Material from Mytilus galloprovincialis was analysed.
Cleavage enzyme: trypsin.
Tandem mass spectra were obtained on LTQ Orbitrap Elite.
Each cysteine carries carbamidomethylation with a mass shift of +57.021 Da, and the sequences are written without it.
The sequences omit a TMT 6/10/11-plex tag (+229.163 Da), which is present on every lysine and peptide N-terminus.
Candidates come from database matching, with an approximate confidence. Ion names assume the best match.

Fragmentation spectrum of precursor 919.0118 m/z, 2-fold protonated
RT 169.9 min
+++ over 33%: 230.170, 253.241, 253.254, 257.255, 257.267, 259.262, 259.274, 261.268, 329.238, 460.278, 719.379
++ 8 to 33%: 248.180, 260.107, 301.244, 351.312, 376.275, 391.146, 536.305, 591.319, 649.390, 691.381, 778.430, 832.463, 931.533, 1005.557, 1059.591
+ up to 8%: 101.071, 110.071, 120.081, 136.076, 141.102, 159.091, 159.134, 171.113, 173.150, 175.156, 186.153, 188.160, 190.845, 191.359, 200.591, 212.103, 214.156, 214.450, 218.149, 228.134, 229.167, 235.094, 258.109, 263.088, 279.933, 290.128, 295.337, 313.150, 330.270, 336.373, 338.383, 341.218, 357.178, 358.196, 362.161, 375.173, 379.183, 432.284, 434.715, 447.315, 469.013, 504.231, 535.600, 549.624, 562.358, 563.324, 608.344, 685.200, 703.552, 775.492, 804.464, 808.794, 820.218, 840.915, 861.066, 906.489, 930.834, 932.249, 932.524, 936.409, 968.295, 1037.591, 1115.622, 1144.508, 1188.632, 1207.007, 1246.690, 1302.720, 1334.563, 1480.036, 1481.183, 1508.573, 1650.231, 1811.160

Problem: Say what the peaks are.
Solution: 376.275 y1; 536.305 y2; 649.390 y3; 778.430 y4; 906.489 y5; 1005.557 y6; 1246.690 y8; 329.238 b1; 460.278 b2; 591.319 b3; 719.379 b4; 832.463 b5; 931.533 b6; 1059.591 b7; 1188.632 b8; 301.244 a1; 432.284 a2; 563.324 a3; 691.381 a4; 804.464 a5; 341.218 int. QIV; 357.178 int. VQE; 391.146 int. MMQ; 504.231 int. MMQI; 101.071 imm Q; 230.170 cleaved tag

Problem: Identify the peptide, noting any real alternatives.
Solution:
  VMMQIVQELCK (prob. 99%)

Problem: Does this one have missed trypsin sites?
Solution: No, none.

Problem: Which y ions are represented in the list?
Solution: y1, y2, y3, y4, y5, y6 and y8.

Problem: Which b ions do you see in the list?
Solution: b1, b2, b3, b4, b5, b6, b7 and b8.